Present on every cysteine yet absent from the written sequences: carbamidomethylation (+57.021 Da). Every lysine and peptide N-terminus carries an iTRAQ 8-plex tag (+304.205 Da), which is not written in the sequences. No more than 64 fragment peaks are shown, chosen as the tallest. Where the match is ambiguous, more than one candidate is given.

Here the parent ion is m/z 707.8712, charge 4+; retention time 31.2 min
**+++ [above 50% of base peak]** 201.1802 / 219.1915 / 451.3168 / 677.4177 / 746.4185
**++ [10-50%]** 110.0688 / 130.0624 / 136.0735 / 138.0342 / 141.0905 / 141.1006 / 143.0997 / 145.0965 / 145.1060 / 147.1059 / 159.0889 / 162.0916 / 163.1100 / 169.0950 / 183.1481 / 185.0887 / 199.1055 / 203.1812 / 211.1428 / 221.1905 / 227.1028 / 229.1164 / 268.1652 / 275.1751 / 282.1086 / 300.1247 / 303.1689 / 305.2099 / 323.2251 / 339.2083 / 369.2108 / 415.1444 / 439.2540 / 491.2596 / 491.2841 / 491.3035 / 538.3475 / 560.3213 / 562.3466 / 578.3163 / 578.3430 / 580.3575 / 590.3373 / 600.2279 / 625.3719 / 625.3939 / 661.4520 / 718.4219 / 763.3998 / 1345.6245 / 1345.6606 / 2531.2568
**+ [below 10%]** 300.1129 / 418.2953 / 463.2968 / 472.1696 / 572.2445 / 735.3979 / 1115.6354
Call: WSPAPSDDGGAPAVTPILDPEK
Confidence: fairly high, 90%
Elemental formula: C113[13C]14H198N30[15N]2O40
Calculated monoisotopic mass: 2827.4853 Da
Cleavages seen: 8 of 21
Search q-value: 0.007
What each peak is: 451.3168 y1; 580.3575 y2; 677.4177 y3; 339.2083 y3++; 1115.6354 y7; 491.2841 b1; 578.3163 b2; 746.4185 b4; 1345.6245 b11; 562.3466 y2-H2O; 560.3213 b2-H2O; 463.2968 a1; 268.1652 internal PAV; 369.2108 internal PAVT; 415.1444 internal PSDD; 439.2540 internal PILD; 159.0889 imm W; 305.2099 intact tag

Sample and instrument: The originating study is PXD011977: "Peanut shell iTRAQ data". The sample material stems from Arachis hypogaea. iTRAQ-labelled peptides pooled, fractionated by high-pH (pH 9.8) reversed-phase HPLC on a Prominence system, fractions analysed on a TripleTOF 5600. The proteins underwent trypsin digestion. Run on TripleTOF 5600.